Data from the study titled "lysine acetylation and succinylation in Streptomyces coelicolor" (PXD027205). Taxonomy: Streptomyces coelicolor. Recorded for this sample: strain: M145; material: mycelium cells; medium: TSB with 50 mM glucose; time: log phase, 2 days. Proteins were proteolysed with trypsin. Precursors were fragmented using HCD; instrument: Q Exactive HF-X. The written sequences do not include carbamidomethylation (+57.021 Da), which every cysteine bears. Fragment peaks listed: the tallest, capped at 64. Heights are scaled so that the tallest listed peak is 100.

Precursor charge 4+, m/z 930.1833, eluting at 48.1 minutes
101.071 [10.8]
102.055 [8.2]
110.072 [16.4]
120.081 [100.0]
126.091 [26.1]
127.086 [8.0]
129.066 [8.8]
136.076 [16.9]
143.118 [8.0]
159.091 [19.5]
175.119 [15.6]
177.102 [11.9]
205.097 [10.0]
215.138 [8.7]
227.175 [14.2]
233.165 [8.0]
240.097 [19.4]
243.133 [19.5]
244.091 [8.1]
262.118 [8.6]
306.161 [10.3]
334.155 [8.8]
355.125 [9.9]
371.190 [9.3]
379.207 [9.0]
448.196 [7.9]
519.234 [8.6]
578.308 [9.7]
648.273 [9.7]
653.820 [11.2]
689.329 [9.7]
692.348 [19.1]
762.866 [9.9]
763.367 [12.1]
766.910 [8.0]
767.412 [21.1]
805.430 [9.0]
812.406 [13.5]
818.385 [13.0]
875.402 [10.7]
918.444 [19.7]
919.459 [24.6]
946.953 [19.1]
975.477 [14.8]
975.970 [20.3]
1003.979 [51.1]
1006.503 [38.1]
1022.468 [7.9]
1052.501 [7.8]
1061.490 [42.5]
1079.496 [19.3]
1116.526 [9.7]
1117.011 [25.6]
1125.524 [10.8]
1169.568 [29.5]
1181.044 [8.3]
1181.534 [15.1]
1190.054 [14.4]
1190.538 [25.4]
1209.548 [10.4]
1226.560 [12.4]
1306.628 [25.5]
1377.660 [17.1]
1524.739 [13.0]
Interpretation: WFNAEK(ac)GFGFIEQDGGGPDVFAHYSNINAQGFR, 0.99
Calculated monoisotopic mass: 3716.7073 Da
Precursor mass error: -0.9 ppm
Share of listed intensity explained: 88%
Cleavages seen: 28 of 32
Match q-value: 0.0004
From protein: Cold-shock protein (scoF1, Q9L0X3)
Order not shown by the fragments: W1-F2, P18-D19, A29-Q30, G31-F32
Ions assigned:
101.071 [10.8] imm(Q)
102.055 [8.2] imm(E)
110.072 [16.4] imm(H)
120.081 [100.0] imm(F)
126.091 [26.1] imm(K(ac)-NH3)
127.086 [8.0] ?
129.066 [8.8] ?
136.076 [16.9] imm(Y)
143.118 [8.0] imm(K(ac))
159.091 [19.5] imm(W)
175.119 [15.6] y1
177.102 [11.9] int GF-CO
205.097 [10.0] int GF
215.138 [8.7] int IE-CO
227.175 [14.2] ?
233.165 [8.0] ?
240.097 [19.4] ?
243.133 [19.5] int IE
244.091 [8.1] int QD
262.118 [8.6] int FN
306.161 [10.3] a2
334.155 [8.8] b2
355.125 [9.9] ?
371.190 [9.3] int AEK(ac)
379.207 [9.0] y3
448.196 [7.9] b3
519.234 [8.6] b4
578.308 [9.7] y5
648.273 [9.7] b5
653.820 [11.2] y11 2+
689.329 [9.7] y12 2+
692.348 [19.1] y6
762.866 [9.9] y13 2+
763.367 [12.1] y13 2+ isotope
766.910 [8.0] ?
767.412 [21.1] ?
805.430 [9.0] y7
812.406 [13.5] y14 2+
818.385 [13.0] b6
875.402 [10.7] b7
918.444 [19.7] y16 2+
919.459 [24.6] y8
946.953 [19.1] y17 2+
975.477 [14.8] y18 2+
975.970 [20.3] y18 2+ isotope
1003.979 [51.1] y19 2+
1006.503 [38.1] y9
1022.468 [7.9] b8
1052.501 [7.8] y20-H2O 2+
1061.490 [42.5] y20 2+
1079.496 [19.3] b9
1116.526 [9.7] y21-H2O 2+
1117.011 [25.6] y21-NH3 2+
1125.524 [10.8] y21 2+
1169.568 [29.5] y10
1181.044 [8.3] y22-H2O 2+
1181.534 [15.1] y22-NH3 2+
1190.054 [14.4] y22 2+
1190.538 [25.4] ?
1209.548 [10.4] b10-NH3
1226.560 [12.4] b10
1306.628 [25.5] y11
1377.660 [17.1] y12
1524.739 [13.0] y13